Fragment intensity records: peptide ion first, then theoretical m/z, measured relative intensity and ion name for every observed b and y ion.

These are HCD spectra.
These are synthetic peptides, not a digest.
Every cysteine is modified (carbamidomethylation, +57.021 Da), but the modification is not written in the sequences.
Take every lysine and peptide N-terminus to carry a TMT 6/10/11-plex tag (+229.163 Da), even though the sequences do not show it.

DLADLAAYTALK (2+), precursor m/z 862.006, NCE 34
345.197	40	b1
376.276	58	y1
458.281	27	b2
489.360	27	y2
529.318	24	b3
560.397	25	y3
633.369	1	y10²⁺
644.345	100	b4
661.445	30	y4
757.429	36	b5
824.508	29	y5
828.466	43	b6
895.545	33	y6
899.504	37	b7
966.582	28	y7
1062.567	16	b8
1079.666	31	y8
1163.615	8	b9
1194.693	12	y9
1234.652	7	b10
1265.730	10	y10
1347.736	8	b11
1378.814	7	y11

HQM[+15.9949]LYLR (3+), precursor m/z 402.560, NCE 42
175.119	64	y1
184.118	37	b1²⁺
248.147	43	b2²⁺
288.203	27	y2
321.665	7	b3²⁺
367.229	100	b1
451.266	39	y3
495.288	19	b2
564.350	21	y4
642.323	1	b3

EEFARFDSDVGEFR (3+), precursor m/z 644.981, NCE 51
175.119	94	y1
322.187	79	y2
359.213	55	b1
431.735	7	b5²⁺
488.255	100	b2
505.269	4	b6²⁺
508.251	9	y4
562.782	10	b7²⁺
607.320	63	y5
635.324	47	b3
663.812	10	b9²⁺
706.361	20	b4
809.379	9	y7

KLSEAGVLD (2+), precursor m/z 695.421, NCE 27
247.129	9	y2
458.797	10	b4²⁺
494.316	9	b5²⁺
522.826	34	b6²⁺
572.361	100	b7²⁺
587.428	2	b1
628.903	60	b8²⁺
987.624	1	b5
1044.645	2	b6
1143.714	2	b7

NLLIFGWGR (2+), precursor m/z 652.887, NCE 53
175.119	39	y1
232.140	10	y2
344.213	100	b1
418.220	4	y3
457.297	81	b2
475.241	6	y4
570.381	50	b3
622.310	6	y5
683.465	10	b4
735.394	2	y6
848.478	1	y7

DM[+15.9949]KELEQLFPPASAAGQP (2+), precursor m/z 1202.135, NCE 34
116.071	3	y1
244.129	4	y2
345.197	9	b1
698.347	12	y8
795.400	82	y9
804.939	100	b9²⁺
853.465	10	b10²⁺
937.510	4	b12²⁺
978.533	7	b4
981.026	6	b13²⁺
1052.063	6	b15²⁺
1080.574	6	b16²⁺
1091.617	8	b5
1144.604	7	b17²⁺
1220.660	9	b6
1348.718	16	b7
1461.802	29	b8
1608.871	54	b9

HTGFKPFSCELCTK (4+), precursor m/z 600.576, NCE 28
239.165	5	y2²⁺
263.153	1	b3²⁺
319.181	21	y3²⁺
336.687	2	b4²⁺
343.880	5	b5³⁺
367.229	4	b1
375.723	6	y4²⁺
376.231	3	b6³⁺
376.276	36	y1
425.253	5	b7³⁺
454.264	9	b8³⁺
477.323	78	y2
507.608	9	b9³⁺
515.316	100	b5²⁺
525.298	2	b3
550.622	85	b10³⁺
588.317	27	b11³⁺
637.354	99	y3
641.660	3	b12³⁺
680.893	14	b8²⁺
685.836	2	y9²⁺
750.438	14	y4
760.908	10	b9²⁺
825.429	65	b10²⁺
879.481	2	y5
881.971	23	b11²⁺
961.987	2	b12²⁺

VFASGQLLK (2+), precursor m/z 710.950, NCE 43
329.239	100	b1
376.276	79	y1
476.307	53	b2
489.360	38	y2
547.344	32	b3
602.444	20	y3
634.376	18	b4
691.398	14	b5
730.502	4	y4
787.524	11	y5
819.456	38	b6
874.556	13	y6
932.540	16	b7
945.593	10	y7
1045.624	5	b8
1092.661	13	y8

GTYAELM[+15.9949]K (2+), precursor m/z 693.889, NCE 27
287.192	46	b1
376.276	100	y1
388.239	75	b2
523.311	74	y2
551.303	62	b3
622.340	67	b4
636.395	87	y3
751.382	96	b5
765.438	27	y4
836.475	38	y5
864.466	36	b6
999.538	27	y6
1011.502	16	b7
1100.586	7	y7

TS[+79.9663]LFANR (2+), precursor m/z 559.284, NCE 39
175.119	100	y1
289.162	17	y2
331.218	34	b1
360.199	24	y3
498.216	9	b2
507.267	26	y4
611.300	5	b3
620.352	44	y5
758.369	14	b4
829.406	11	b5

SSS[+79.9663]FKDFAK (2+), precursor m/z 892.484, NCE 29
317.202	14	b1
376.276	43	y1
404.234	14	b2
447.313	16	y2
594.381	100	y3
595.797	10	b6²⁺
607.371	31	y6²⁺
669.331	5	b7²⁺
709.408	16	y4
1066.666	7	y5
1190.586	21	b6
1213.734	24	y6